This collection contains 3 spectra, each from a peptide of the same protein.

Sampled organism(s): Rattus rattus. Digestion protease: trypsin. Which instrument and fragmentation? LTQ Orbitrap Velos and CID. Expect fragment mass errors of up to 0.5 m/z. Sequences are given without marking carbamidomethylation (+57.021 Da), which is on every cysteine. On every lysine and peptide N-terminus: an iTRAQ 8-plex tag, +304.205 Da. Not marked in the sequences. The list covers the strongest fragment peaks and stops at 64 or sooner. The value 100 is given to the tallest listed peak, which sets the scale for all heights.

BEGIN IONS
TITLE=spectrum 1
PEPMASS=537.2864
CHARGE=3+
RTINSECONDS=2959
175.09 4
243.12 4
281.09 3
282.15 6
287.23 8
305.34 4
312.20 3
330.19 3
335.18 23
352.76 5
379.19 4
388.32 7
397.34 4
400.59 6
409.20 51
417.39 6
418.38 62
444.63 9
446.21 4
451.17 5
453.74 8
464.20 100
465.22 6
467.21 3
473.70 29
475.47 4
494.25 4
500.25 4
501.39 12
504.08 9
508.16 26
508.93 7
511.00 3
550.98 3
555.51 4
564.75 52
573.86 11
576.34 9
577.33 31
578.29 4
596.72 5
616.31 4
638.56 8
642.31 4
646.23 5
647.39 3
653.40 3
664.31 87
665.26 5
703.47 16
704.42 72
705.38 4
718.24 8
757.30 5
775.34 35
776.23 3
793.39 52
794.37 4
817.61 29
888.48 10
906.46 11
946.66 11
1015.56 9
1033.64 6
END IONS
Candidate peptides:
#1 ITGQLESLECR [secure]
Assigned peaks: y1 at 175.09, y2 at 335.18, y3 at 464.20, y4 at 577.33, y5 at 664.31, y6 at 793.39, y6^2 at 397.34, y7 at 906.46, y7^2 at 453.74, y10^2 at 596.72, b1 at 418.38, b3 at 576.34, b4 at 704.42, b5 at 817.61, b5^2 at 409.20, b6 at 946.66, b6^2 at 473.70, b7 at 1033.64, b8^2 at 573.86, b9^2 at 638.56, b10^2 at 718.24, y3-H2O at 446.21, y7-H2O at 888.48, b2-H2O at 501.39, b7-H2O at 1015.56, b8-H2O^2 at 564.75, y3 13C at 465.22, y4 13C at 578.29, y5 13C at 665.26, b4 13C at 705.38, y6 13C at 794.37

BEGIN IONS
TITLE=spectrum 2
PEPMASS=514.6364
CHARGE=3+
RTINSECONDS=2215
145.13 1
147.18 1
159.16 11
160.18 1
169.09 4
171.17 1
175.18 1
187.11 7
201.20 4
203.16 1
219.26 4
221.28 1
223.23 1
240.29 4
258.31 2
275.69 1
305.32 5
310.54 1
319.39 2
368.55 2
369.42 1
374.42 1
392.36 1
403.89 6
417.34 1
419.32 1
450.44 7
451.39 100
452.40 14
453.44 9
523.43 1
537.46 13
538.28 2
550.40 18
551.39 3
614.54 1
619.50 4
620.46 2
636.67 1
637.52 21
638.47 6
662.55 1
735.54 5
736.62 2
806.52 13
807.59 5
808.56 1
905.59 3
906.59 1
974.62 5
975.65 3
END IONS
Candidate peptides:
#1 SDLDAVSVK [secure]
Assigned peaks: y1 at 451.39, y2 at 550.40, y3 at 637.52, y3^2 at 319.39, b4 at 735.54, b5 at 806.52, b5^2 at 403.89, b6 at 905.59, y3-H2O at 619.50, b7-H2O at 974.62, b8-H2O^2 at 537.46, y1 13C at 452.40, y2 13C at 551.39, y3 13C at 638.47, b6 13C at 906.59, b7-H2O 13C at 975.65

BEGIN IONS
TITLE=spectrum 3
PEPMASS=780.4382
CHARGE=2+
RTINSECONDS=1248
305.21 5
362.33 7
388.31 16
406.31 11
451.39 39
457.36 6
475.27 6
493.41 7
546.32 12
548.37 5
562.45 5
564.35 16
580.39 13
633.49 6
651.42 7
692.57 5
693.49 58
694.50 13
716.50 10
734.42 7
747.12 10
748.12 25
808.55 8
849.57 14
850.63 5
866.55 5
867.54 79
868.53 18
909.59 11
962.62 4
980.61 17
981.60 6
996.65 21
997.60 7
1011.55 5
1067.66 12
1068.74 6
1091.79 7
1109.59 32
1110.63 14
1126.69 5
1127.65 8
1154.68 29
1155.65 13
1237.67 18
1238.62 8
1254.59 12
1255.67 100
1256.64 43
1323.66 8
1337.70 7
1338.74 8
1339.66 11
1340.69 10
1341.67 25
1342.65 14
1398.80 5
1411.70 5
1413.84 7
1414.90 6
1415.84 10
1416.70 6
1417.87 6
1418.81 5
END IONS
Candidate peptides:
#1 TSASTDIEK [secure]
Assigned peaks: y1 at 451.39, y2 at 580.39, y3 at 693.49, y4 at 808.55, y5 at 909.59, y6 at 996.65, y7 at 1067.66, y8 at 1154.68, b1 at 406.31, b2 at 493.41, b3 at 564.35, b4 at 651.42, b6 at 867.54, b7 at 980.61, b8 at 1109.59, y2-H2O at 562.45, b2-H2O at 475.27, b3-H2O at 546.32, b4-H2O at 633.49, b5-H2O at 734.42, b6-H2O at 849.57, b7-H2O at 962.62, y3 13C at 694.50, b6-H2O 13C at 850.63, b6 13C at 868.53, b7 13C at 981.60, y6 13C at 997.60, y7 13C at 1068.74, b8 13C at 1110.63, y8 13C at 1155.65

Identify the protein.
Microtubule-actin cross-linking factor 1 (Macf1, D3ZHV2, Rattus norvegicus).